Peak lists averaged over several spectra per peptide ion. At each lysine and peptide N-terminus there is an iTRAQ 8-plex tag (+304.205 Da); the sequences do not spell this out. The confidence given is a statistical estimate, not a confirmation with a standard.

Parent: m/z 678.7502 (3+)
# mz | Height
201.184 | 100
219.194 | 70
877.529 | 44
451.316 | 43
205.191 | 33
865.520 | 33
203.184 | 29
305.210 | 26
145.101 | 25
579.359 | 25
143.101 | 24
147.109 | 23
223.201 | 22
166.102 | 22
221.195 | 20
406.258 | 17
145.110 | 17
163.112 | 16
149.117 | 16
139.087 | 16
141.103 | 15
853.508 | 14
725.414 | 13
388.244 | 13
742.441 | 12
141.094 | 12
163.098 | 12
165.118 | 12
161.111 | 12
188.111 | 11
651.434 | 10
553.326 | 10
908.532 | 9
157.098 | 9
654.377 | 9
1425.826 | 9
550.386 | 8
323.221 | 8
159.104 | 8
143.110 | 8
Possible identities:
- TFTAKPETVK 99%
Mods: only the fixed ones
Formula: C72[13C]21H156N21[15N]3O25
Calculated monoisotopic mass: 2033.2289 Da
Bond coverage: 8 of 9
Source protein: Large ribosomal subunit protein uL13 (rplM, P0AA10)
Location: 3-12
Residues whose order the peaks leave open: P6-E7
Assigned peaks: 305.210: intact tag, 406.258: b1, 451.316: y1, 550.386: y2, 553.326: b2, 579.359: b5++, 651.434: y3, 654.377: b3, 725.414: b4, 877.529: y5

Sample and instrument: The specimen is from Escherichia coli. Fragmentation by HCD.